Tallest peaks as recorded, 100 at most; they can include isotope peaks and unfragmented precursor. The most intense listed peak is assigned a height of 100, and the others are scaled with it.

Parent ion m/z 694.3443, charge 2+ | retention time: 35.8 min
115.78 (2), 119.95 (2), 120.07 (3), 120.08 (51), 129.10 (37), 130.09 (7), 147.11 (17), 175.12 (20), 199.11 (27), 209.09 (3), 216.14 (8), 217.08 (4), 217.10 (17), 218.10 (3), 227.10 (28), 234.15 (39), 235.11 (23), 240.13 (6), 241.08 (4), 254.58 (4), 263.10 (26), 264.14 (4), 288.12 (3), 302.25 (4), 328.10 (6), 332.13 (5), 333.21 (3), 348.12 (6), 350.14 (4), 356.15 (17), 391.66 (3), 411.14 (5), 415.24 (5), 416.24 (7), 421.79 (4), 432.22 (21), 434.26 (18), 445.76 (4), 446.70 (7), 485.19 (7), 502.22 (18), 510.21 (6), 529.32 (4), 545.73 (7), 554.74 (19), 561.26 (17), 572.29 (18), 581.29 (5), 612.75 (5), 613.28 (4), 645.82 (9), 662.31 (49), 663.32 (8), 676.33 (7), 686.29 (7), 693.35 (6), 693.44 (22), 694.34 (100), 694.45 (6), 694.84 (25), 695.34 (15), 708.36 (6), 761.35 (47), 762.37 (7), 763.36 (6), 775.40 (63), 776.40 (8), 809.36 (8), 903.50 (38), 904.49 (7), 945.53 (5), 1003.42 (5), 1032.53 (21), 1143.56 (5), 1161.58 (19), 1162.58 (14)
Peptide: PEEEKLTEQER
Probability correct: 99%
Formula: C57H94N16O24
Calculated monoisotopic mass: 1386.6627 Da
Mass error: +8.2 ppm
Explained intensity: 51%
Bonds covered: 9 of 10
From protein: KIF-binding protein (KIFBP, Q96EK5)
Position in protein: 189-199
Species: Homo sapiens
Fragment ions:
m/z 694.34: parent^2
m/z 775.40: y6
m/z 662.31: y5
m/z 903.50: y7
m/z 227.10: b2
m/z 199.11: a2
m/z 694.84: parent^2 13C
m/z 1032.53: y8
m/z 432.22: y3
m/z 175.12: y1
m/z 1161.58: y9
m/z 572.29: y9-18^2
m/z 561.26: y4
m/z 356.15: b3
m/z 695.34: parent^2 13C2
m/z 1162.58: y9 13C
m/z 645.82: y10^2
m/z 776.40: y6 13C
m/z 663.32: y5 13C
m/z 904.49: y7 13C
m/z 485.19: b4
m/z 708.36: b6-18
m/z 581.29: y9^2
m/z 1143.56: y9-18
m/z 613.28: b5
m/z 209.09: b2-18

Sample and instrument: Species sampled: Homo sapiens. Dissociation method: HCD.